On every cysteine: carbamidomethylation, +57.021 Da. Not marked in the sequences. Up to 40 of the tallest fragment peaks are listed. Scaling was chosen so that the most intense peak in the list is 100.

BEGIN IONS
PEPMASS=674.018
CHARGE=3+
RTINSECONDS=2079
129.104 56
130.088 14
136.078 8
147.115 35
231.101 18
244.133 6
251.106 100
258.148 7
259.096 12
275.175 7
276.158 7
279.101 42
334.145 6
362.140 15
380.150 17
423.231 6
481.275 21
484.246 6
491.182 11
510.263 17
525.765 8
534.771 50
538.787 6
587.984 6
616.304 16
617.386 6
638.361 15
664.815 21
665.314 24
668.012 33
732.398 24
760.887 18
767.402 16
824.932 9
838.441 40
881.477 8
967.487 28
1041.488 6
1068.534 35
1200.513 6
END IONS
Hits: {"EELKSDLEDTKDTAVAGAK": "90%"}
Modified residues: none; Chemical formula: C84H142N22O35; Explained intensity: 36%; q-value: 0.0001; Neutral mass: 2019.032 Da; Order not shown by the fragments: S5-E8, T10-K11, D12-A16, G17-A18
Peak assignments:
129.104	y1-H2O
147.115	y1
668.012	parent-H2O+++
732.398	y8
481.275	y10++
760.887	y15++
231.101	a2
130.088	y1-NH3
259.096	b2
824.932	y16++
881.477	y17++
275.175	y3
258.148	y3-NH3
538.787	y11++
1041.488	b9-H2O
587.984	y17+++

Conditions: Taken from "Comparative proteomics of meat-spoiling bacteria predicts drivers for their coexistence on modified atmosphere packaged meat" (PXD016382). Conditions of this sample: material: bacterial cells; medium: meat simulation medium; time: exponential growth phase. Protein digestion was performed with trypsin. Acquired on Q Exactive HF-X with HCD.